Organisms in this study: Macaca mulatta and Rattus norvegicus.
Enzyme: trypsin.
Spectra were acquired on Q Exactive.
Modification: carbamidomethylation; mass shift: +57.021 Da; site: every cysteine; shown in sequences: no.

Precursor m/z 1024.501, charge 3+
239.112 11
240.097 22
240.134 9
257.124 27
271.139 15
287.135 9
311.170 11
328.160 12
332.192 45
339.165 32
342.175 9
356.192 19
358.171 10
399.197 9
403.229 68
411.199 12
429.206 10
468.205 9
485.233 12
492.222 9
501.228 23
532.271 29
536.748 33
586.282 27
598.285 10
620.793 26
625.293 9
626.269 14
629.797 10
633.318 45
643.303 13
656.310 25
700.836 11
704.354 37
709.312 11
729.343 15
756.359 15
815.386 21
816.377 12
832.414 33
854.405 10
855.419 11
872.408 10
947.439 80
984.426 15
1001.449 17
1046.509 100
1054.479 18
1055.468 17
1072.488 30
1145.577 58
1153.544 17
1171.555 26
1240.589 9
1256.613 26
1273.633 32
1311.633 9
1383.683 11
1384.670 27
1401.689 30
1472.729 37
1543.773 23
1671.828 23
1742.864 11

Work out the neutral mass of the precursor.
Result 3070.481 Da; calc: (m/z − 1.00728) × 3.

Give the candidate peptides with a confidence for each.
QQVEGTTQEAVSAAGAAAQQVVDQATEAGQK (confidence 99%)

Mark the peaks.
y3 +GQK (332.192); y4 +A (403.229); y5 +E (532.271); y6 +T (633.318); y7 +A (704.354); y8 +Q (832.414); y9 +D (947.439); y10 +V (1046.509); y11 +V (1145.577); y12 +Q (1273.633); y13 +Q (1401.689); y14 +A (1472.729); y15 +A (1543.773); y17 +GA (1671.828); y18 +A (1742.864); b2 +QQ (257.124); b3 +V (356.192); b4 +E (485.233); b6 +GT (643.303); b8 +TQ (872.408); b9 +E (1001.449); b10 +A (1072.488); b11 +V (1171.555); y8-17 (815.386); y12-17 (1256.613); y13-18 (1383.683); y13-17 (1384.670); b2-18 (239.112); b2-17 (240.097); b3-17 (339.165); b4-17 (468.205); b6-18 (625.293); b8-18 (854.405); b9-17 (984.426); b10-18 (1054.479); b10-17 (1055.468); b11-18 (1153.544); int AAQ (271.139); int SAAG (287.135); int AQQ (328.160); int AAAQ (342.175); int AAQQ (399.197)